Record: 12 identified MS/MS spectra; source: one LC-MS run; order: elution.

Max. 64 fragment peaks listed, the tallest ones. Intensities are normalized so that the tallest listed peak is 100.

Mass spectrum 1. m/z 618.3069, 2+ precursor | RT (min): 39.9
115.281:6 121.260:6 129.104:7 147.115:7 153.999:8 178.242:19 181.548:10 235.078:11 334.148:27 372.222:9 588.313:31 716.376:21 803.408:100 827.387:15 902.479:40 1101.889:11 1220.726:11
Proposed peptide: VSM(+15.99)VSQGENIR (highly likely, 90%)
Molecular formula: C49H86N16O19S; Intensity explained: 68%; Precursor neutral mass: 1234.599 Da
Ions assigned: 235.08 -> int SM(+15.99) | 334.15 -> b3 | 588.31 -> y5 | 716.38 -> y6 | 803.41 -> y7 | 902.48 -> y8

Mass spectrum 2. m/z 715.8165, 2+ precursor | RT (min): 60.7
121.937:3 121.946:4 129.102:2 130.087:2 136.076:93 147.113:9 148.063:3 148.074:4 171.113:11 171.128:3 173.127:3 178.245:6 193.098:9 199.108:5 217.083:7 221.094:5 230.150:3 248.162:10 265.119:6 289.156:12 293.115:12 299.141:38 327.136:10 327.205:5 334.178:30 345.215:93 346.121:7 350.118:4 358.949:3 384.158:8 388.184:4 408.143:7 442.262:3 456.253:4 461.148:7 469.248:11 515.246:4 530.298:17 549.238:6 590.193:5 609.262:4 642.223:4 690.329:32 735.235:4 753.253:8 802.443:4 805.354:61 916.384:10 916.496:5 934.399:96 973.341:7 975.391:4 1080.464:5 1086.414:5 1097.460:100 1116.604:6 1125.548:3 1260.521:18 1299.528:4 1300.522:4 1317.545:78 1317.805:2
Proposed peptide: IGYYEDC(+57.02)GQPTK (almost certain, 99%)
Molecular formula: C62H91N15O22S; Intensity explained: 86%; Precursor neutral mass: 1429.618 Da
Ions assigned: 129.10 -> y1-H2O | 130.09 -> y1-NH3 | 136.08 -> imm(Y) | 147.11 -> y1 | 171.11 -> b2 | 193.10 -> int GY-CO | 199.11 -> int PT | 221.09 -> int GY | 230.15 -> y2-H2O | 248.16 -> y2 | 265.12 -> int YE-CO | 293.12 -> int YE | 299.14 -> int YY-CO | 327.14 -> int YY | 327.21 -> y3-H2O | 334.18 -> b3 | 345.22 -> y3 | 346.12 -> int C(+57.02)GQ | 384.16 -> int GYY | 408.14 -> int YED | 456.25 -> y4-NH3 | 461.15 -> int DC(+57.02)GQ | 530.30 -> y5 | 549.24 -> y9++ | 690.33 -> y6 | 805.35 -> y7 | 916.38 -> y8-H2O | 934.40 -> y8 | 1086.41 -> b9 | 1097.46 -> y9 | 1260.52 -> y10 | 1299.53 -> y11-H2O | 1300.52 -> y11-NH3 | 1317.55 -> y11

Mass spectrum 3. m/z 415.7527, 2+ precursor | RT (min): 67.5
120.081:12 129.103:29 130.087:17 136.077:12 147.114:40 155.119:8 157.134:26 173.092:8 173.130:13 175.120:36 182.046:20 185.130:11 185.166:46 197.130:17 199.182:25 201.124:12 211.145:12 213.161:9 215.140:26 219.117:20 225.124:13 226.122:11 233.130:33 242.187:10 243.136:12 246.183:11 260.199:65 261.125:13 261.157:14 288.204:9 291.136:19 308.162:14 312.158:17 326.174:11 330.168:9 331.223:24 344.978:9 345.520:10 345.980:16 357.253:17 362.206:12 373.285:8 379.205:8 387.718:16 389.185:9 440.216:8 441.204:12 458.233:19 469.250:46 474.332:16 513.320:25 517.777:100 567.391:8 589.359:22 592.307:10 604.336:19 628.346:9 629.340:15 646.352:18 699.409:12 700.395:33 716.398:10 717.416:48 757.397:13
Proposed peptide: IQDTLLK (almost certain, 99%)
Molecular formula: C37H67N9O12; Intensity explained: 31%; Precursor neutral mass: 829.491 Da
Ions assigned: 129.10 -> y1-H2O | 130.09 -> y1-NH3 | 147.11 -> y1 | 225.12 -> b2-NH3 | 242.19 -> y2-H2O | 260.20 -> y2 | 312.16 -> int DTL-H2O | 330.17 -> int DTL | 373.29 -> y3 | 440.22 -> b4-H2O | 441.20 -> b4-NH3 | 458.23 -> b4 | 474.33 -> y4 | 589.36 -> y5 | 699.41 -> y6-H2O | 700.40 -> y6-NH3 | 717.42 -> y6

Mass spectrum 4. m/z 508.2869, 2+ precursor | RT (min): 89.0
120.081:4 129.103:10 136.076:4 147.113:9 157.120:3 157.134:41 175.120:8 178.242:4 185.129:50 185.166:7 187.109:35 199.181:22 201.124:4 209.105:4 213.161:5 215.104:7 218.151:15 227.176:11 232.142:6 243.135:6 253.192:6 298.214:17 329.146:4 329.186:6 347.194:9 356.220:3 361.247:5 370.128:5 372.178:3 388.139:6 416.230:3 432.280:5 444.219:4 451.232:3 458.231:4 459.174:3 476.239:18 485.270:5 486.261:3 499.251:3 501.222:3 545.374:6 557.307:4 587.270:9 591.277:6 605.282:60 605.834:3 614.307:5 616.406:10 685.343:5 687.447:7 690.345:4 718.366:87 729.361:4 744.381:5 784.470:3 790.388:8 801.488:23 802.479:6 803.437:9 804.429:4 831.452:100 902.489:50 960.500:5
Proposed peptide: LALLEEEAK (almost certain, 99%)
Molecular formula: C45H78N10O16; Intensity explained: 69%; Precursor neutral mass: 1014.559 Da
Ions assigned: 129.10 -> y1-H2O | 147.11 -> y1 | 157.13 -> a2 | 185.13 -> b2 | 199.18 -> int LL-CO | 201.12 -> y2-NH3 | 218.15 -> y2 | 227.18 -> int LL | 243.14 -> int LE | 298.21 -> b3 | 329.19 -> y3-H2O | 347.19 -> y3 | 356.22 -> int LLE | 370.13 -> int EEE-H2O | 372.18 -> int LEE | 388.14 -> int EEE | 416.23 -> y7++ | 458.23 -> y4-H2O | 459.17 -> int EEEA | 476.24 -> y4 | 501.22 -> int LEEE | 587.27 -> y5-H2O | 605.28 -> y5 | 718.37 -> y6 | 831.45 -> y7 | 902.49 -> y8

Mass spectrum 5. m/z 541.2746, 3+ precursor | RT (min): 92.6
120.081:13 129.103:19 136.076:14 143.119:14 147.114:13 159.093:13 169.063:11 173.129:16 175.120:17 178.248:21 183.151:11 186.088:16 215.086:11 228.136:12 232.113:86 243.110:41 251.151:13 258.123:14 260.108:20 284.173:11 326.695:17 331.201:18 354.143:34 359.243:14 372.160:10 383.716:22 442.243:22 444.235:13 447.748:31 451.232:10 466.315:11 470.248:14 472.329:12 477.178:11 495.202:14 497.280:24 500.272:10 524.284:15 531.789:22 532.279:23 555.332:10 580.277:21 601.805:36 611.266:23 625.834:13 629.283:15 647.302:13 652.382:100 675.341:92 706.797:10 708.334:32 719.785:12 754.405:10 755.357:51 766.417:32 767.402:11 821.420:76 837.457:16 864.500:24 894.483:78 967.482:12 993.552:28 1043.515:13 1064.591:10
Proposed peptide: EGGQWAVGANPLTGHK (almost certain, 99%)
Molecular formula: C71H108N22O22; Intensity explained: 40%; Precursor neutral mass: 1620.802 Da
Ions assigned: 129.10 -> y1-H2O | 147.11 -> y1 | 159.09 -> imm(W) | 169.06 -> b2-H2O | 228.14 -> int AVG | 243.11 -> int GGQ | 284.17 -> y2 | 326.70 -> y6++ | 354.14 -> b4-H2O | 383.72 -> y7++ | 442.24 -> y4 | 447.75 -> y9++ | 497.28 -> y10++ | 524.28 -> y11-NH3++ | 555.33 -> y5 | 611.27 -> b6-H2O | 625.83 -> y12++ | 652.38 -> y6 | 766.42 -> y7 | 837.46 -> y8 | 894.48 -> y9 | 993.55 -> y10 | 1064.59 -> y11

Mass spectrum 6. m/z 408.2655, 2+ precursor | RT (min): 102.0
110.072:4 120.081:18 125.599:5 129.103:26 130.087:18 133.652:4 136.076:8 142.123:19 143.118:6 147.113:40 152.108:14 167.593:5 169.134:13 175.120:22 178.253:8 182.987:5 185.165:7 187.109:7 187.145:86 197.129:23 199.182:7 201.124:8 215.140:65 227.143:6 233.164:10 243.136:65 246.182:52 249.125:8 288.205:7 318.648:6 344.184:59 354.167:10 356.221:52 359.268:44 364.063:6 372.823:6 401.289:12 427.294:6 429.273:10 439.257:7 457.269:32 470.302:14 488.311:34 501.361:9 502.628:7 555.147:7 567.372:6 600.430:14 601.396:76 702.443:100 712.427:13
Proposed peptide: LTLELVK (almost certain, 99%)
Molecular formula: C38H70N8O11; Intensity explained: 73%; Precursor neutral mass: 814.516 Da
Ions assigned: 129.10 -> y1-H2O | 130.09 -> y1-NH3 | 147.11 -> y1 | 187.15 -> a2 | 197.13 -> b2-H2O | 215.14 -> b2 | 243.14 -> int LE | 246.18 -> y2 | 344.18 -> int TLE | 356.22 -> int LEL | 359.27 -> y3 | 429.27 -> a4 | 439.26 -> b4-H2O | 457.27 -> b4 | 470.30 -> y4-H2O | 488.31 -> y4 | 601.40 -> y5 | 702.44 -> y6

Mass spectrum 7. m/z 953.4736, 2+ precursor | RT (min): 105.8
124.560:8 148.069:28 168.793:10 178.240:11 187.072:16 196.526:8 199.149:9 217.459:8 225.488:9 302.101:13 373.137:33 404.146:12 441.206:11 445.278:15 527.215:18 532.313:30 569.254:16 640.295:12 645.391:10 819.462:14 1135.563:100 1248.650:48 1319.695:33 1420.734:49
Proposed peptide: ADADLTAISNDSSLSVQAK (almost certain, 98%)
Molecular formula: C78H132N22O33; Intensity explained: 77%; Precursor neutral mass: 1904.933 Da
Ions assigned: 187.07 -> b2 | 302.10 -> int DAD | 373.14 -> b4 | 404.15 -> int SNDS | 445.28 -> y4 | 532.31 -> y5 | 569.25 -> b6-H2O | 640.30 -> b7-H2O | 645.39 -> y6 | 819.46 -> y8 | 1135.56 -> y11 | 1248.65 -> y12 | 1319.70 -> y13 | 1420.73 -> y14

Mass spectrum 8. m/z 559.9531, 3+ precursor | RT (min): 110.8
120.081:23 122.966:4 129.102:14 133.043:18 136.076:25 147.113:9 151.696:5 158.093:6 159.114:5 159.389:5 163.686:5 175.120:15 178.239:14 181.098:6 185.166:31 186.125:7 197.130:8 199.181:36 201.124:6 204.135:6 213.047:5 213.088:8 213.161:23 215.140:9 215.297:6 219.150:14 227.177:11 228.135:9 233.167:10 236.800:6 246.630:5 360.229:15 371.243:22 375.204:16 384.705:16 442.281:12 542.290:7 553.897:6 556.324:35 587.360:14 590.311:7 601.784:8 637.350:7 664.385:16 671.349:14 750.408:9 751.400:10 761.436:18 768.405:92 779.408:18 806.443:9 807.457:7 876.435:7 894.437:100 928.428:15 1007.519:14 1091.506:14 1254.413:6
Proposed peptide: VIFVQYC(+57.02)PDNAPVR (almost certain, 99%)
Molecular formula: C76H116N20O21S; Intensity explained: 52%; Precursor neutral mass: 1676.837 Da
Ions assigned: 120.08 -> imm(F) | 133.04 -> imm(C(cam)) | 136.08 -> imm(Y) | 158.09 -> y1-NH3 | 175.12 -> y1 | 185.17 -> a2 | 186.13 -> y3++ | 197.13 -> int PV | 213.09 -> int PD | 213.16 -> b2 | 228.14 -> int VQ | 360.23 -> b3 | 371.24 -> y3 | 375.20 -> int FVQ | 384.71 -> y7++ | 442.28 -> y4 | 556.32 -> y5 | 587.36 -> b5 | 671.35 -> y6 | 768.41 -> y7 | 928.43 -> y8 | 1007.52 -> b8 | 1091.51 -> y9

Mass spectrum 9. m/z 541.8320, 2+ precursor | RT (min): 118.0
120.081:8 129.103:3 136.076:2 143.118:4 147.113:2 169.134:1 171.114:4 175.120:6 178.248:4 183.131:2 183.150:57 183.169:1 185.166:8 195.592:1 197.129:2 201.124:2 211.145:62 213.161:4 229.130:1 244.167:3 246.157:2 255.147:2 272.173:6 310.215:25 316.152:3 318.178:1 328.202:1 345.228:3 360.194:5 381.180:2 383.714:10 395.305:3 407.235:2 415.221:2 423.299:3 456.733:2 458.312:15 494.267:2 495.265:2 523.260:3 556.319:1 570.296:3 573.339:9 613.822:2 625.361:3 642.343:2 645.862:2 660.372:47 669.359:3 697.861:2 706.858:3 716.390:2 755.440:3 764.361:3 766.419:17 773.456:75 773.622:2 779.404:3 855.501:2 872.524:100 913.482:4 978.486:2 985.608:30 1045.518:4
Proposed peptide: PLVLSDIVAR (highly likely, 90%)
Molecular formula: C49H87N13O14; Intensity explained: 80%; Precursor neutral mass: 1081.649 Da
Ions assigned: 143.12 -> int VA-CO | 171.11 -> int VA | 175.12 -> y1 | 183.15 -> a2 | 185.17 -> int LV-CO | 201.12 -> int LS | 211.15 -> b2 | 213.16 -> int LV | 229.13 -> y2-NH3 | 246.16 -> y2 | 310.22 -> b3 | 316.15 -> int LSD | 328.20 -> y3-NH3 | 345.23 -> y3 | 395.31 -> a4 | 415.22 -> int VLSD | 423.30 -> b4 | 458.31 -> y4 | 573.34 -> y5 | 625.36 -> b6 | 660.37 -> y6 | 755.44 -> y7-H2O | 773.46 -> y7 | 855.50 -> y8-NH3 | 872.52 -> y8 | 985.61 -> y9

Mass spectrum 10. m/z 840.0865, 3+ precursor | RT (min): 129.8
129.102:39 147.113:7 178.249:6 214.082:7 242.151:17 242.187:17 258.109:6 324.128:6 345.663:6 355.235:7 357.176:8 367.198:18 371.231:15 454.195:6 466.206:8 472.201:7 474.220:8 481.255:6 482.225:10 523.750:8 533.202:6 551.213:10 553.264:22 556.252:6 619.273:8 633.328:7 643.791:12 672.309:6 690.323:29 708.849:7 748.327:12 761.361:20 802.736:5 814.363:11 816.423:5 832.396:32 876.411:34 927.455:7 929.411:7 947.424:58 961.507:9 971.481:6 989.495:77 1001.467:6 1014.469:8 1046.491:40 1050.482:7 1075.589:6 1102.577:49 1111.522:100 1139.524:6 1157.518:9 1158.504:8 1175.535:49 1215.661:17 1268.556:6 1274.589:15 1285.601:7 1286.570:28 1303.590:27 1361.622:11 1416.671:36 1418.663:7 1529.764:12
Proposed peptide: IKEFDDAGLILQEVDAAHADGYK (almost certain, 99%)
Molecular formula: C112H172N28O38; Intensity explained: 73%; Precursor neutral mass: 2517.238 Da
Ions assigned: 129.10 -> y1-H2O | 147.11 -> y1 | 242.15 -> int LQ | 242.19 -> b2 | 258.11 -> int QE | 345.66 -> y6++ | 355.24 -> int ILQ | 357.18 -> int QEV | 367.20 -> y3 | 371.23 -> b3 | 472.20 -> int QEVD | 474.22 -> y9++ | 482.23 -> y4 | 523.75 -> y10++ | 553.26 -> y5 | 633.33 -> b5 | 643.79 -> y12-NH3++ | 672.31 -> y6-H2O | 690.32 -> y6 | 708.85 -> y13++ | 761.36 -> y7 | 832.40 -> y8 | 876.41 -> b8 | 929.41 -> y9-H2O | 947.42 -> y9 | 961.51 -> a9 | 971.48 -> b9-H2O | 989.50 -> b9 | 1046.49 -> y10 | 1102.58 -> b10 | 1157.52 -> y11-H2O | 1158.50 -> y11-NH3 | 1175.54 -> y11 | 1215.66 -> b11 | 1286.57 -> y12-NH3 | 1303.59 -> y12 | 1416.67 -> y13 | 1529.76 -> y14

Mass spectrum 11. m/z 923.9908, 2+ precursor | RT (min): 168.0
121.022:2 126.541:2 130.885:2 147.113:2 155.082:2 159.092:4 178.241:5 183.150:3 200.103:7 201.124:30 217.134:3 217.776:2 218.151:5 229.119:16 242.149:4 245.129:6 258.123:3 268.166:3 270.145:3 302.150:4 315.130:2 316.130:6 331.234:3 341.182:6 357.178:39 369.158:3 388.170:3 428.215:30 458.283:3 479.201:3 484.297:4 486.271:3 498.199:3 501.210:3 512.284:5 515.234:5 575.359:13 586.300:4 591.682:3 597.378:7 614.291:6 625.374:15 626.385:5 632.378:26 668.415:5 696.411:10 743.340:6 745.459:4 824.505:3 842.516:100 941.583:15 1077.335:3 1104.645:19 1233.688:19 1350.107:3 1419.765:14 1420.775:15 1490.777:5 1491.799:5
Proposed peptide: DIQAWEYVPLGPFLAK (almost certain, 99%)
Molecular formula: C90H131N19O23; Intensity explained: 80%; Precursor neutral mass: 1845.967 Da
Ions assigned: 147.11 -> y1 | 155.08 -> int GP | 159.09 -> imm(W) | 200.10 -> int QA | 201.12 -> a2 | 217.13 -> int PF-CO | 218.15 -> y2 | 229.12 -> b2 | 242.15 -> int IQ | 245.13 -> int PF | 258.12 -> int AW | 268.17 -> int PLG | 302.15 -> int GPF | 316.13 -> int WE | 331.23 -> y3 | 357.18 -> b3 | 428.22 -> b4 | 512.28 -> int PLGPF | 575.36 -> y5 | 586.30 -> a5 | 614.29 -> b5 | 625.37 -> int PLGPFL | 632.38 -> y6 | 743.34 -> b6 | 745.46 -> y7 | 842.52 -> y8 | 941.58 -> y9 | 1104.65 -> y10 | 1233.69 -> y11 | 1419.77 -> y12 | 1420.78 -> y12 M+1

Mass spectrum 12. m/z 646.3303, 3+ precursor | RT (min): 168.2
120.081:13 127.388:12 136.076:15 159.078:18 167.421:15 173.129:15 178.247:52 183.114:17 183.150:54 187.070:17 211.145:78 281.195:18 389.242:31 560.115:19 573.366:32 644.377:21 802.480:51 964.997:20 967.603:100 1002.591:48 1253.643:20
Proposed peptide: GEYDDEILSLTQAILEK (highly likely, 90%)
Molecular formula: C85H137N19O32; Intensity explained: 32%; Precursor neutral mass: 1935.969 Da
Ions assigned: 136.08 -> imm(Y) | 159.08 -> a2 | 187.07 -> b2 | 389.24 -> y3 | 573.37 -> y5 | 802.48 -> y7 | 1002.59 -> y9

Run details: The biological material was derived from Caenorhabditis elegans. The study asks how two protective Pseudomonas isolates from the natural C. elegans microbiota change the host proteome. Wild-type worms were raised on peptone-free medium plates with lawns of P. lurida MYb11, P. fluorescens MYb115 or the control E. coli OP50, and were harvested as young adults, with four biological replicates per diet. Experimental condition: material: whole body; genotype: wild type; treatment: Pseudomonas lurida MYb11; time: 12 h post L4 (young adult); medium: peptone-free medium plates. For digestion, trypsin was used. The fragmentation method was HCD, and the measurements were made on Orbitrap Fusion Lumos.